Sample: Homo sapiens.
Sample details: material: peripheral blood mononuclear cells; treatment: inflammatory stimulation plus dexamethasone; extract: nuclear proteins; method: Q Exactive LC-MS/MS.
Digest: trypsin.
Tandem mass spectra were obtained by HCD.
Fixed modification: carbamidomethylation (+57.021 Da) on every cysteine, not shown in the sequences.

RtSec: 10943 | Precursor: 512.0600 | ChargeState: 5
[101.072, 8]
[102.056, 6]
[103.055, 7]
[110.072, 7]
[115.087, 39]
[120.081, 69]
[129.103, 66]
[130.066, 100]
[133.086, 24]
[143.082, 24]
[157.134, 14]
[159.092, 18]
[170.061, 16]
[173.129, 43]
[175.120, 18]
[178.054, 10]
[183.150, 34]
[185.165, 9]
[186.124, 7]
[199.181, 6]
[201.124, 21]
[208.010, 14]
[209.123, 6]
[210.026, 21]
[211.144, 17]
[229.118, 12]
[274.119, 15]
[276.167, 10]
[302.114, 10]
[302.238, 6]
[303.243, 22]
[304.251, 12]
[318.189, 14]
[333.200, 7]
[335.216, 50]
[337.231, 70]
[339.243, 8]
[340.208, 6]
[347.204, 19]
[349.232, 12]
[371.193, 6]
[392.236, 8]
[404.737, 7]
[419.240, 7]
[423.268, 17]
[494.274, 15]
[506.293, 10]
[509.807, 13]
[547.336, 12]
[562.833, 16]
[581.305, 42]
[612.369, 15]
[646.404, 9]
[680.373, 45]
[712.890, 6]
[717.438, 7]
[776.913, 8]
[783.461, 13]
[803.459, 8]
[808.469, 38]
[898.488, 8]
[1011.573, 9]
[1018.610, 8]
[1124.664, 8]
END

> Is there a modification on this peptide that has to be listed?
No.

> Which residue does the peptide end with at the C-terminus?
That is arginine (R).

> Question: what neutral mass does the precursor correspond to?
Applying (m/z − 1.00728) × 5 yields 2555.264 Da.

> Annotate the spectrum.
immonium F = 120.081, y6 = 680.373, y5 = 581.305, a2 = 115.087, y7 = 808.469, b2 = 143.082, y3 = 347.204, immonium W = 159.092, y1 = 175.120, y4 = 494.274, y9^2 = 509.807, y2 = 276.167, y9 = 1018.610, y14^2 = 776.913, y7^2 = 404.737, y9^3 = 340.208, b4 = 371.193, immonium E = 102.056

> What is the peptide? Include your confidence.
AAIDWFDGKEFSGNPIKVSFATR - high

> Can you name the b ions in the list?
b2 and b4.

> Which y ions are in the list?
y1, y2, y3, y4, y5, y6, y7, y9 and y14.

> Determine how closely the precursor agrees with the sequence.
We calculate m/z 512.0635, so the error is -6.7 ppm.

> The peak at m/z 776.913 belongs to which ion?
The peak at m/z 776.913 is assigned to y14^2, which represents the last 14 residues (EFSGNPIKVSFATR), charge 2+.